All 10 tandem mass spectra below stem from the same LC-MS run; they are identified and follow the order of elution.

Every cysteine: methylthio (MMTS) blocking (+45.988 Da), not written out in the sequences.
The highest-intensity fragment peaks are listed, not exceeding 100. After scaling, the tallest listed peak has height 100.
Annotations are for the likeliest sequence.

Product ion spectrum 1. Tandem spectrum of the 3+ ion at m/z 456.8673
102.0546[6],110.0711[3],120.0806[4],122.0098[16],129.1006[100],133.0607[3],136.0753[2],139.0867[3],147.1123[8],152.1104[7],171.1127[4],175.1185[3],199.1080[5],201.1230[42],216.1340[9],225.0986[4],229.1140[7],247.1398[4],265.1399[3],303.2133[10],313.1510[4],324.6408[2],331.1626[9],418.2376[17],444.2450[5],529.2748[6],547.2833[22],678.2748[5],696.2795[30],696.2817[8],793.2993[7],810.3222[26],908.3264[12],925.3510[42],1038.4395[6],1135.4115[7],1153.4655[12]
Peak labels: 147.1123 (y1) | 303.2133 (y2) | 152.1104 (y2 2+) | 418.2376 (y3) | 547.2833 (y4) | 696.2795 (y5) | 810.3222 (y6) | 925.3510 (y7) | 1038.4395 (y8) | 1153.4655 (y9) | 216.1340 (b2) | 331.1626 (b3) | 444.2450 (b4) | 129.1006 (y1-H2O) | 529.2748 (y4-H2O) | 265.1399 (y4-H2O 2+) | 678.2748 (y5-H2O) | 793.2993 (y6-NH3) | 908.3264 (y7-NH3) | 199.1080 (b2-NH3) | 313.1510 (b3-H2O) | 102.0546 (immonium E)
Interpretation: SKDLN(deam)NCEDRK
Confidence: 0.98
Formula: C52H89N17O22S2 | Explained intensity: 76%

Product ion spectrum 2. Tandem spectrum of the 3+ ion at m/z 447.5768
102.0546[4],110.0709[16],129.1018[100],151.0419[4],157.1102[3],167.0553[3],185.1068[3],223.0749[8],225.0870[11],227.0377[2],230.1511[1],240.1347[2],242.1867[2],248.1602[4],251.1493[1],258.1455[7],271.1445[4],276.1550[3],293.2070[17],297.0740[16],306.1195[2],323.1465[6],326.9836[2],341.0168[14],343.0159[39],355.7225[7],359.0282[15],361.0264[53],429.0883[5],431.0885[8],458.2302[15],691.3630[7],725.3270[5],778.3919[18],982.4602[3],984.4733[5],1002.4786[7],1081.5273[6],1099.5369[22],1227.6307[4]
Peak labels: 276.1550 (y2) | 691.3630 (y7) | 778.3919 (y8) | 458.2302 (y9 2+) | 1002.4786 (y10) | 1099.5369 (y11) | 1227.6307 (y12) | 242.1867 (b2) | 129.1018 (y1-H2O) | 258.1455 (y2-H2O) | 984.4733 (y10-H2O) | 1081.5273 (y11-H2O) | 102.0546 (immonium E) | 110.0709 (immonium H)
Interpretation: LKPSHSSGATVEK
Confidence: 0.99
Formula: C57H97N17O20 | Explained intensity: 47% | Termini: one end was not made by the enzyme

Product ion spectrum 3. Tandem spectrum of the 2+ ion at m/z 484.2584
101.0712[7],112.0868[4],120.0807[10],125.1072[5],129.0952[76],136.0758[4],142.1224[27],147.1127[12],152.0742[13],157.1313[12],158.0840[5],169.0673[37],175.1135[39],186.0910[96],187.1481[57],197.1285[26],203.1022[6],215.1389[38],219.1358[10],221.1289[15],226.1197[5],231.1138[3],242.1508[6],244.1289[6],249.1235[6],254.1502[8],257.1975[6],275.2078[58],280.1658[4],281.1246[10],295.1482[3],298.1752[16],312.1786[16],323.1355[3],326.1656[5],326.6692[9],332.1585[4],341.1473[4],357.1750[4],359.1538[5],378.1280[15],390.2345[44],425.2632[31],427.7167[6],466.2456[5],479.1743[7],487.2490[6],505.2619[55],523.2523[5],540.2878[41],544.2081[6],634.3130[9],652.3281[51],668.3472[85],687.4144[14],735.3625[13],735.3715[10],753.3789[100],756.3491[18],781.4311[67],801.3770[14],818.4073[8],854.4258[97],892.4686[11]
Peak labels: 312.1786 (y2) | 425.2632 (y3) | 540.2878 (y4) | 668.3472 (y5) | 781.4311 (y6) | 295.1482 (y2-NH3) | 326.1656 (y5-NH3 2+) | 892.4686 (y7-NH3) | 357.1750 (internal IQD) | 101.0712 (immonium Q) | 112.0868 (immonium R-NH3) | 326.6692 (y5-NH3 2+ iso1)
Interpretation: GQIQDLHR as its M+1 isotope
Confidence: 0.99
Formula: C40H67N15O13 | Explained intensity: 20%

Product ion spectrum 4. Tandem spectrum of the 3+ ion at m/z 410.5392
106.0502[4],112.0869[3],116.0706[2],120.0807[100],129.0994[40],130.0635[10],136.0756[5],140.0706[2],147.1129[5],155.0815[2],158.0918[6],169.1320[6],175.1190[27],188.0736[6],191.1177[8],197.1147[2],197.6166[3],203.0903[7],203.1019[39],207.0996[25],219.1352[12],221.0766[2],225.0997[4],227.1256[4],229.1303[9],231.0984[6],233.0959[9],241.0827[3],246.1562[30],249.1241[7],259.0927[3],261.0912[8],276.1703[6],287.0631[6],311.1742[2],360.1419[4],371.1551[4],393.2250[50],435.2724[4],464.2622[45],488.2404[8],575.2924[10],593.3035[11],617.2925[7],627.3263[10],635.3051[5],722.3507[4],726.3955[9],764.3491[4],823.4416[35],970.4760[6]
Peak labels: 175.1190 (y1) | 246.1562 (y2) | 393.2250 (y3) | 197.1147 (y3 2+) | 464.2622 (y4) | 593.3035 (y5) | 722.3507 (y6) | 276.1703 (b2) | 635.3051 (b5) | 764.3491 (b6) | 158.0918 (y1-NH3) | 229.1303 (y2-NH3) | 575.2924 (y5-H2O) | 617.2925 (b5-H2O) | 203.1019 (internal TE-CO) | 231.0984 (internal TE) | 241.0827 (internal EE-H2O) | 259.0927 (internal EE) | 360.1419 (internal TEE) | 112.0869 (immonium R-NH3) | 120.0807 (immonium F)
Interpretation: FKTEEEAFAR as its M+2 isotope
Confidence: 0.99
Formula: C55H82N14O18 | Explained intensity: 59%

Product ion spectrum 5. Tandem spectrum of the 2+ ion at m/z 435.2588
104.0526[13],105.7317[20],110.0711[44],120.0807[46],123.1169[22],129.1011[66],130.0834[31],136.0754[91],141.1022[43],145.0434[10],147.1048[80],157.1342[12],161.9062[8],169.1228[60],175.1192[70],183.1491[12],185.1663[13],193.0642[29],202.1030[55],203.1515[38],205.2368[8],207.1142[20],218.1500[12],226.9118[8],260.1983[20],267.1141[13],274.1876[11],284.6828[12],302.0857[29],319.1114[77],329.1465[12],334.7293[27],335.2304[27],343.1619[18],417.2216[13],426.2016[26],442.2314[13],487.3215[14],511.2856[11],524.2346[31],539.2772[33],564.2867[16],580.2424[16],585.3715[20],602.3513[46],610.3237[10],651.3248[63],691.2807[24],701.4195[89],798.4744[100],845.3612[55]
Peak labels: 260.1983 (y2) | 487.3215 (y4) | 602.3513 (y5) | 701.4195 (y6) | 798.4744 (y7) | 610.3237 (b6) | 129.1011 (y1-H2O) | 141.1022 (a2)
Interpretation: APVN(deam)NIIK
Confidence: 0.90
Also possible: APVNN(deam)IIK, 0.05
These differ only in where the modification sits.
Formula: C39H68N10O12 | Explained intensity: 24%

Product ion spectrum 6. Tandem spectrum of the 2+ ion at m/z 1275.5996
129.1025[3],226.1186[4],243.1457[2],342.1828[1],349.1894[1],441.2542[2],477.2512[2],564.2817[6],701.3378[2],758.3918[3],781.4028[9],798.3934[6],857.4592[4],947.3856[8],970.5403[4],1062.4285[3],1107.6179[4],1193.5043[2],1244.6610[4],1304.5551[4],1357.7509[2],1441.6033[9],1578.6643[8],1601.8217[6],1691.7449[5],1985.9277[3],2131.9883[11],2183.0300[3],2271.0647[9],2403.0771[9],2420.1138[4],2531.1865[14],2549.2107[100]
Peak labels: 349.1894 (y3) | 477.2512 (y4) | 564.2817 (y5) | 701.3378 (y6) | 798.3934 (y7) | 947.3856 (y8) | 1062.4285 (y9) | 1304.5551 (y11) | 1441.6033 (y12) | 1578.6643 (y13) | 1691.7449 (y14) | 2131.9883 (y18) | 758.3918 (b7) | 857.4592 (b8) | 970.5403 (b9) | 1107.6179 (b10) | 1244.6610 (b11) | 1357.7509 (b12) | 1601.8217 (b14) | 2271.0647 (b20) | 129.1025 (y1-H2O) | 342.1828 (internal PLM) | 441.2542 (internal PLMV)
Interpretation: SSNKPLMVIHHLEDCPHSQAMK as its M+2 isotope
Confidence: 0.99
Formula: C107H174N32O32S4 | Explained intensity: 41%

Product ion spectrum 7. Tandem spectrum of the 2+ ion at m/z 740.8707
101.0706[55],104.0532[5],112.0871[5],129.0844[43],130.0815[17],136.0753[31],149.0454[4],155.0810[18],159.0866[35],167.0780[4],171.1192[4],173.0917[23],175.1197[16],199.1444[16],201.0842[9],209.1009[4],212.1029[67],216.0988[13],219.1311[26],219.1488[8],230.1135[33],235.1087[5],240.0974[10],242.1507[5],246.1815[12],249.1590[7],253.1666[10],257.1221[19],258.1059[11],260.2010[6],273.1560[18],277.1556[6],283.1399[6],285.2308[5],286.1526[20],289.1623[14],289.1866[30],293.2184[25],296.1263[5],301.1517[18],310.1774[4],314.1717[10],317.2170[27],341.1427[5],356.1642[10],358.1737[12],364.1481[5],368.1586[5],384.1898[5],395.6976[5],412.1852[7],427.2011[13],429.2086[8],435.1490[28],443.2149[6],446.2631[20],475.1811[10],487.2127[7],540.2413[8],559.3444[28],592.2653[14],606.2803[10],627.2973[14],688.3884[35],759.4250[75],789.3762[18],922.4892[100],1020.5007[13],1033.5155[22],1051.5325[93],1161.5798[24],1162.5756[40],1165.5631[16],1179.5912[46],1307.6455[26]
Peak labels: 246.1815 (y2) | 317.2170 (y3) | 446.2631 (y4) | 559.3444 (y5) | 688.3884 (y6) | 759.4250 (y7) | 922.4892 (y8) | 1051.5325 (y9) | 1179.5912 (y10) | 1307.6455 (y12) | 173.0917 (b2) | 230.1135 (b3) | 301.1517 (b4) | 429.2086 (b5) | 1033.5155 (y9-H2O) | 1161.5798 (y10-H2O) | 155.0810 (b2-H2O) | 212.1029 (b3-H2O) | 283.1399 (b4-H2O) | 412.1852 (b5-NH3) | 540.2413 (b6-H2O) | 273.1560 (a4) | 235.1087 (internal YA) | 257.1221 (internal GAQ) | 314.1717 (internal AEL) | 358.1737 (internal TGAQ) | 364.1481 (internal EYA) | 443.2149 (internal AELE) | 101.0706 (immonium Q) | 136.0753 (immonium Y) | 1162.5756 (y10-H2O iso1)
Interpretation: ATGAQEYAELEAVK as its M+1 isotope
Confidence: 0.99
Formula: C64H102N16O24 | Explained intensity: 62%

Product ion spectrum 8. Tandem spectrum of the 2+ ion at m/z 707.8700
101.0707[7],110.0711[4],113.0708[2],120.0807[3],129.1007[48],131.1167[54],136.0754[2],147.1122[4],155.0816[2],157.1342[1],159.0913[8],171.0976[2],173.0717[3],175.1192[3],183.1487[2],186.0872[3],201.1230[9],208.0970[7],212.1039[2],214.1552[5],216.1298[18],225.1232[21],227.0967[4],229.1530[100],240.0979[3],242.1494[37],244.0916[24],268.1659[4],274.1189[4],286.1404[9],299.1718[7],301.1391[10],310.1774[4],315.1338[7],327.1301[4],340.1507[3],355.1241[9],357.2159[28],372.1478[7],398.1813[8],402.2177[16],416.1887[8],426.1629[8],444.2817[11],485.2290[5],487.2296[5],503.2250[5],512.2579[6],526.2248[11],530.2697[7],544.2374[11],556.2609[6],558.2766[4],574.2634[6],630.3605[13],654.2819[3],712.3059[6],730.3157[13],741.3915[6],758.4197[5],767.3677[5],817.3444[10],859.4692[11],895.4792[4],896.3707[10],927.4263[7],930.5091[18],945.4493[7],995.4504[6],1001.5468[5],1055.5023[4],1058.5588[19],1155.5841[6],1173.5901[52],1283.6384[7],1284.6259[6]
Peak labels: 229.1530 (y2) | 444.2817 (y4) | 630.3605 (y5) | 758.4197 (y6) | 859.4692 (y7) | 930.5091 (y8) | 1001.5468 (y9) | 1058.5588 (y10) | 1173.5901 (y11) | 242.1494 (b2) | 485.2290 (b5) | 1283.6384 (b12) | 741.3915 (y6-NH3) | 1155.5841 (y11-H2O) | 1284.6259 (y12-NH3) | 225.1232 (b2-NH3) | 340.1507 (b3-NH3) | 767.3677 (b8-H2O) | 214.1552 (a2) | 244.0916 (internal QD) | 274.1189 (internal WS) | 487.2296 (internal ATQW) | 503.2250 (internal TQWS) | 530.2697 (internal QWSK) | 101.0707 (immonium Q) | 159.0913 (immonium W)
Interpretation: LQDGAATQWSKPL
Confidence: 0.99
Formula: C63H99N17O20 | Explained intensity: 49% | Termini: one end was not made by the enzyme

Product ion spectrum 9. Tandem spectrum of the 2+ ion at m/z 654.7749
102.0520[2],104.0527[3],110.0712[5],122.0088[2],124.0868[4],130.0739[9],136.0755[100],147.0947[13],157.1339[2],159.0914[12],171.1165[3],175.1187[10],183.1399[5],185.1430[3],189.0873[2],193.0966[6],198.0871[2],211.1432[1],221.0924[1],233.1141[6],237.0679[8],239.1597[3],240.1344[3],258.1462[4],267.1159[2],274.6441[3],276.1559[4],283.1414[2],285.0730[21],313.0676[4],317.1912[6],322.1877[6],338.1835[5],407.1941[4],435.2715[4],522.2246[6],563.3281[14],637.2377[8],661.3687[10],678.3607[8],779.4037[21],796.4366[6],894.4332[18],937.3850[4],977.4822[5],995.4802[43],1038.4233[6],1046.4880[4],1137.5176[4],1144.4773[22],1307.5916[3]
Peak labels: 175.1187 (y1) | 322.1877 (y2) | 435.2715 (y3) | 563.3281 (y4) | 678.3607 (y5) | 779.4037 (y6) | 894.4332 (y7) | 995.4802 (y8) | 1144.4773 (y9) | 313.0676 (b2) | 285.0730 (a2) | 136.0755 (immonium Y)
Interpretation: YCTDTDQLFR as its M+1 isotope
Confidence: 0.99
Formula: C55H82N14O19S2 | Explained intensity: 60%

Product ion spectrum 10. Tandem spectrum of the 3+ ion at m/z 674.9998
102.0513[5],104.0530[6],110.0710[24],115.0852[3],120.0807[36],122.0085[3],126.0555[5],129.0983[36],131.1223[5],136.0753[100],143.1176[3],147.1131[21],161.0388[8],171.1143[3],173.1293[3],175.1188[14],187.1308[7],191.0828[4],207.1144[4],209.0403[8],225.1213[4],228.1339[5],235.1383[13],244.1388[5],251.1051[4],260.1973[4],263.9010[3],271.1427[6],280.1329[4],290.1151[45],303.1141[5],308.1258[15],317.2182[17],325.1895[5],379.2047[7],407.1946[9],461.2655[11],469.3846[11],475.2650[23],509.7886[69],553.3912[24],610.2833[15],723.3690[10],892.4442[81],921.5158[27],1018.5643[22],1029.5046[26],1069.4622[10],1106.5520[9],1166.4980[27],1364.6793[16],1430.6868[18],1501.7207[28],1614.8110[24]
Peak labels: 147.1131 (y1) | 260.1973 (y2) | 317.2182 (y3) | 892.4442 (y8) | 1029.5046 (y9) | 1430.6868 (y13) | 1501.7207 (y14) | 1614.8110 (y15) | 308.1258 (b3) | 407.1946 (b4) | 290.1151 (b3-H2O) | 280.1329 (a3) | 143.1176 (internal GI-CO) | 171.1143 (internal GI) | 251.1051 (internal SY) | 303.1141 (internal GMN) | 104.0530 (immonium M) | 110.0710 (immonium H) | 120.0807 (immonium F) | 136.0753 (immonium Y)
Interpretation: GSYVLAGMNVHPSEFDGIK as its M+2 isotope
Confidence: 0.99
Formula: C90H137N23O28S | Explained intensity: 53%

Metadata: The sample was sourced from Acipenser baerii. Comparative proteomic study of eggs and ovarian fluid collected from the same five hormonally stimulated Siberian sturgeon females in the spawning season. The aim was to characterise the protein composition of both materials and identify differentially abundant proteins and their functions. Protease used: trypsin. Instrument for these spectra: Orbitrap Exploris 480.